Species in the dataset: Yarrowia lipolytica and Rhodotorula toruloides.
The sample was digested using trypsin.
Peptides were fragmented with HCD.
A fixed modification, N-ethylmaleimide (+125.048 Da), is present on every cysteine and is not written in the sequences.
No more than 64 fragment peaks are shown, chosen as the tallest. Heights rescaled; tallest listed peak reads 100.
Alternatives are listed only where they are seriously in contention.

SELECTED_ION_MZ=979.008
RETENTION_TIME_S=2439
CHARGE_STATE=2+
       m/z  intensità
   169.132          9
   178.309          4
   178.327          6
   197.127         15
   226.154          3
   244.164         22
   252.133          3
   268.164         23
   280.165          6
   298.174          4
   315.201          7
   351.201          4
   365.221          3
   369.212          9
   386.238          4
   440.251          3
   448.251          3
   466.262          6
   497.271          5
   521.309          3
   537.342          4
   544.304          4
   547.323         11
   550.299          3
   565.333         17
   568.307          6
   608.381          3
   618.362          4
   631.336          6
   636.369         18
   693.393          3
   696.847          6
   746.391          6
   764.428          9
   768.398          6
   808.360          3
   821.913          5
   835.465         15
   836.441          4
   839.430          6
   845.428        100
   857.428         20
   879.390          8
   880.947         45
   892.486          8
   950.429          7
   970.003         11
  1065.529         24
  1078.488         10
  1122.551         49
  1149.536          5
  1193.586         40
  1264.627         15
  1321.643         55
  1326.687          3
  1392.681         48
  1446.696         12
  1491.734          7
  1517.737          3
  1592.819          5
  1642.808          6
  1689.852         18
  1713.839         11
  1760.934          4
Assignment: PVAPTVAGAAGPEAHSSAAAPK
Estimated probability: 99%
Mods: none; Calculated mass: 1956.0065 Da; Precursor neutral mass: 1956.001 Da; Cleavage: one end was not made by the enzyme; Order taken from the database: P1-V2, P12-E13, S17-A18, P21-K22
Peak annotations: 169.132 (a2) | 197.127 (b2) | 226.154 (y2-H2O) | 244.164 (y2) | 268.164 (b3) | 298.174 (y3-NH3) | 315.201 (y3) | 365.221 (b4) | 369.212 (y4-NH3) | 386.238 (y4) | 440.251 (y5-NH3) | 448.251 (b5-H2O) | 466.262 (b5) | 497.271 (int(PTVAGA)) | 537.342 (a6) | 544.304 (y6) | 547.323 (b6-H2O) | 565.333 (b6) | 618.362 (b7-H2O) | 631.336 (y7) | 636.369 (b7) | 693.393 (b8) | 696.847 (y16²⁺) | 764.428 (b9) | 768.398 (y8) | 821.913 (b19²⁺) | 835.465 (b10) | 839.430 (y9) | 845.428 (y19²⁺) | 857.428 (b20²⁺) | 880.947 (y20²⁺) | 892.486 (b11) | 970.003 (p-H2O²⁺) | 1065.529 (y11) | 1122.551 (y12) | 1193.586 (y13) | 1264.627 (y14) | 1321.643 (y15) | 1326.687 (b15) | 1392.681 (y16) | 1491.734 (y17) | 1642.808 (b19) | 1689.852 (y19) | 1713.839 (b20)